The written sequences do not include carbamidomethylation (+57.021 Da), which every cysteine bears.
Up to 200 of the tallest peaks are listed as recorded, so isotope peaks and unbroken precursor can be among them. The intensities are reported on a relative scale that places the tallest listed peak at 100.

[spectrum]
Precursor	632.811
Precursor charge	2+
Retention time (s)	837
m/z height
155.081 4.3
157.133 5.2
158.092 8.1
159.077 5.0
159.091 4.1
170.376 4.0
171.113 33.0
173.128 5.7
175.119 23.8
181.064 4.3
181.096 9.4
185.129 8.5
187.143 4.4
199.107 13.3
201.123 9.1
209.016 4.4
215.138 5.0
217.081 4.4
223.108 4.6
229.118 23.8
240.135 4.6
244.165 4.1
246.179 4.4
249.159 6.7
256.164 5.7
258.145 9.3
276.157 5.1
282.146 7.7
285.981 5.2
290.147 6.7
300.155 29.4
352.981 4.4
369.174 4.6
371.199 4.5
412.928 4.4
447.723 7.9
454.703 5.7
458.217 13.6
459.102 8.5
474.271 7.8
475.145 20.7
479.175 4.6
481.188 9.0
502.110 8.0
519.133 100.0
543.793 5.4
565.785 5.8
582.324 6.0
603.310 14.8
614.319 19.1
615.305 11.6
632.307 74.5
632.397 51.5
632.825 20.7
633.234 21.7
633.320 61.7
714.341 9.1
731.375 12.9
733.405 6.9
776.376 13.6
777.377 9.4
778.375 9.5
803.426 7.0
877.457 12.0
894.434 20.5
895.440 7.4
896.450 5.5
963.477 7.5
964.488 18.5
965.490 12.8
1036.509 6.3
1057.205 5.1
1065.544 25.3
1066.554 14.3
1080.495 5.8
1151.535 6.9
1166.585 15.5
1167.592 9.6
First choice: LDAAYQEAQQK (almost certain, 99%)
Modified residues: none
Chemical formula: C54H85N15O20
Explained intensity: 18%
Backbone bonds with an ion: 7 of 10
Neutral mass: 1263.607 Da
Order not fixed by the main ion series: A8-K11
Fragment ions: b3 = 300.16, b2 = 229.12, y7 = 894.43, y5 = 603.31, y6 = 731.38, y2-NH3 = 258.15, a2 = 201.12, y6-NH3 = 714.34, y7++ = 447.72, y4 = 474.27, b3-H2O = 282.15, y7 iso1 = 895.44, y10 = 1151.54, y9 = 1036.51, y7 iso2 = 896.45, b4 = 371.20

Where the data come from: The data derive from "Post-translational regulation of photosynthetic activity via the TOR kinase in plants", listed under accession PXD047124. The sample was prepared from Nicotiana benthamiana. The sample: material: leaf; treatment: biotin labelling; time: 30 min; extract: streptavidin enrichment of biotinylated proteins. Proteins were proteolysed with trypsin. MS2 spectra: HCD, acquired on Q Exactive.